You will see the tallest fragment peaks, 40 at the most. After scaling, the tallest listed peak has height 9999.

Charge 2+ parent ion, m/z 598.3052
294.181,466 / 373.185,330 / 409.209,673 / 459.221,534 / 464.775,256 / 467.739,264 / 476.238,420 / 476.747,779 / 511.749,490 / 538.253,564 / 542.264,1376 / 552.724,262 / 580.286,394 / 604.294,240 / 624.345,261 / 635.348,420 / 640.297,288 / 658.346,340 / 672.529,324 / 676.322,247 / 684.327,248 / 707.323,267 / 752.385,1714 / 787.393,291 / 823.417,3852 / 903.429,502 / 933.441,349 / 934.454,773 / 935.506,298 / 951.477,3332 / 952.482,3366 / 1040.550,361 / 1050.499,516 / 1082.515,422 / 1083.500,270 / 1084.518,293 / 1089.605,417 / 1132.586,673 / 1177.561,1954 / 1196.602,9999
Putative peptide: IMQAK[hydroxyisobutyryl]EDFK (90%)
PTMs: hydroxyisobutyrylation on K5
Elemental formula: C53H86N12O17S
Calculated mass: 1194.5955 Da
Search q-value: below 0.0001
Protein's organism: Mus musculus
Precursor neutral mass: 1194.596 Da
Order not fixed by the main ion series: F8-K9
Fragment ions:
294.181,466 "y2" / 373.185,330 "b3" / 409.209,673 "y3" / 459.221,534 "none" / 464.775,256 "none" / 467.739,264 "y7-NH3++" / 476.238,420 "y7++" / 476.747,779 "none" / 511.749,490 "none" / 538.253,564 "y4" / 542.264,1376 "none" / 552.724,262 "none" / 580.286,394 "none" / 604.294,240 "none" / 624.345,261 "none" / 635.348,420 "none" / 640.297,288 "none" / 658.346,340 "b5" / 672.529,324 "none" / 676.322,247 "none" / 684.327,248 "none" / 707.323,267 "none" / 752.385,1714 "y5" / 787.393,291 "b6" / 823.417,3852 "y6" / 903.429,502 "none" / 933.441,349 "none" / 934.454,773 "y7-NH3" / 935.506,298 "none" / 951.477,3332 "y7" / 952.482,3366 "y7 isotope" / 1040.550,361 "none" / 1050.499,516 "none" / 1082.515,422 "y8" / 1083.500,270 "none" / 1084.518,293 "none" / 1089.605,417 "none" / 1132.586,673 "none" / 1177.561,1954 "none" / 1196.602,9999 "none"

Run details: Sample origin: Mus musculus. Sample details: material: kidney. Digested with trypsin. Instrument: timsTOF Pro. Fragments with a clear isotope pattern were recalculated as singly charged ions.